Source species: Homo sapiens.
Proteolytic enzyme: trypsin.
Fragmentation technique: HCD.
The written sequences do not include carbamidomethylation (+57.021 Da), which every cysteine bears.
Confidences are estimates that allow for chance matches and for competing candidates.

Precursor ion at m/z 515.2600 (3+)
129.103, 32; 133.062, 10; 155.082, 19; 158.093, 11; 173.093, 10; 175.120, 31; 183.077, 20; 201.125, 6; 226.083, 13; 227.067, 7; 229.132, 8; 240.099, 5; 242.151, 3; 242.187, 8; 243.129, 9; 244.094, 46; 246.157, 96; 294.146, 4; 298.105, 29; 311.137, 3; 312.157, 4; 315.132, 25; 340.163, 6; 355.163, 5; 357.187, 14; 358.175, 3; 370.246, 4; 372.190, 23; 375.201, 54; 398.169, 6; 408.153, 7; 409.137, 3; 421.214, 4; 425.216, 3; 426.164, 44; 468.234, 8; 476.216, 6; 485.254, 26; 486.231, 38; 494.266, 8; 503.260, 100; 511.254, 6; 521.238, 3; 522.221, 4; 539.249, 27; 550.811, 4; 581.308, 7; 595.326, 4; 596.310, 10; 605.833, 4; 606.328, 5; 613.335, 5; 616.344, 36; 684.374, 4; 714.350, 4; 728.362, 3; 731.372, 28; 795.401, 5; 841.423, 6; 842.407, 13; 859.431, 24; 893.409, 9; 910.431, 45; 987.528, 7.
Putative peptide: EADQLKQDLQEAR
Reliability: good, 90%
Alternatives: n/a
Chemical formula: C63H106N20O25
Precursor mass error: -3.6 ppm
Intensity explained: 80%
From protein: Merlin (NF2, P35240)
Protein positions: 450-462
Taxon: Homo sapiens
Precursor neutral mass: 1542.758 Da
Stretches of unproven order: E1-Q4
Peak identities: y1-NH3 = 158.093, a2 = 173.093, y1 = 175.120, b2-H2O = 183.077, y2-NH3 = 229.132, int(QL) = 242.151, int(LK) = 242.187, y4-H2O++ = 243.129, int(DQ) = 244.094, y2 = 246.157, b3-H2O = 298.105, int(ADQ) = 315.132, y3-H2O = 357.187, y3-NH3 = 358.175, int(QLK) = 370.246, int(KQD) = 372.190, y3 = 375.201, y7-H2O++ = 421.214, b4-H2O = 426.164, y4-H2O = 485.254, y4-NH3 = 486.231, y8++ = 494.266, y4 = 503.260, b5-H2O = 539.249, y9++ = 550.811, y10-H2O++ = 605.833, y10-NH3++ = 606.328, y5 = 616.344, y6-NH3 = 714.350, y6 = 731.372, b7-H2O = 795.401, y7-H2O = 841.423, y7-NH3 = 842.407, y7 = 859.431, b8-H2O = 910.431, y8 = 987.528